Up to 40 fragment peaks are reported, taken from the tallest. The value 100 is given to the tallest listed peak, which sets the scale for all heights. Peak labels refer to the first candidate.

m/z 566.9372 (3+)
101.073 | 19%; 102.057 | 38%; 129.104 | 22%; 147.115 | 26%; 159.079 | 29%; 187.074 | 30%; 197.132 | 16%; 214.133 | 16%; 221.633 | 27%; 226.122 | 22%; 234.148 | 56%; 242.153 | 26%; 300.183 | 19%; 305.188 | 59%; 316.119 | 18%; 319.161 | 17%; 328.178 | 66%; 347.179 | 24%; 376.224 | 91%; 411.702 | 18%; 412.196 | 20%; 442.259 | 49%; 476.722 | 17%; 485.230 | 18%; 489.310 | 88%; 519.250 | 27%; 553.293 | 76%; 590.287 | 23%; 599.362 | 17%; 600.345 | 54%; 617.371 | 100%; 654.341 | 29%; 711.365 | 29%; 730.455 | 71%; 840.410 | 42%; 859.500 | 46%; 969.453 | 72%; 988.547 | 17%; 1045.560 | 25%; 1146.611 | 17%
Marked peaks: y5+ 519.250, y1+ 147.115, y6+ 590.287, a1+ 101.073
Rank 1: QFHPDINQEAGAEDK
Probability: 60%
Other possibilities: none
Neutral mass: 1697.790 Da

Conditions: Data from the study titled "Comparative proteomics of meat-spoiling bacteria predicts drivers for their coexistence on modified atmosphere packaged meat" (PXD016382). Recorded for this sample: material: bacterial cells; medium: meat simulation medium; time: exponential growth phase. Proteins were subjected to digestion with trypsin. Peptides were fragmented with HCD and the spectra were recorded on Q Exactive HF-X.